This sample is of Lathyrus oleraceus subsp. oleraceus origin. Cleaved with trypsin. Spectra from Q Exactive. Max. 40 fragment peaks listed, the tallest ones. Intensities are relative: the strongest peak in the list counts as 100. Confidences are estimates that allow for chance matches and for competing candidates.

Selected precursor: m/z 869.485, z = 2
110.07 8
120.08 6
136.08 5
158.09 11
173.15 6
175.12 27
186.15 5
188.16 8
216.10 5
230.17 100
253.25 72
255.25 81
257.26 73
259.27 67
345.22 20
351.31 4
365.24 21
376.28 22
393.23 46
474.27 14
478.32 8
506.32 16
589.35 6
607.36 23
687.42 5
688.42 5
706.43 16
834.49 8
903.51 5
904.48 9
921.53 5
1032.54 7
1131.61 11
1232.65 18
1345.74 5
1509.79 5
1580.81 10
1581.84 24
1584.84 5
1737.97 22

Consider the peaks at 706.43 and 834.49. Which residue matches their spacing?
Taking the difference yields 128.06, in agreement with glutamine (Q), residue mass 128.06.

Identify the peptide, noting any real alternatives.
(tmt)-YITVQSLTEEGLR
ID confidence: 99%

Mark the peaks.
Y immonium 136.08, y1-NH3 158.09, y1 175.12, intact tag 230.17, y3 345.22, a1 365.24, b1 393.23, y4 474.27, a2 478.32, b2 506.32, b3-H2O 589.35, b3 607.36, b4-H2O 688.42, b4 706.43, b5 834.49, b6-H2O 903.51, y8 904.48, b6 921.53, y9 1032.54, y10 1131.61, y11 1232.65, y12 1345.74, parent 1737.97

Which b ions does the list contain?
b1, b2, b3, b4, b5 and b6.

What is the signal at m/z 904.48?
m/z 904.48, ion y8, the last 8 residues (SLTEEGLR), charge 1+.

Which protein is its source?
Histidinol dehydrogenase, chloroplastic (KIW84_014580, A0A9D5BNL5, Pisum sativum), residues 434 to 446.

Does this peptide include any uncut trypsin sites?
No, none.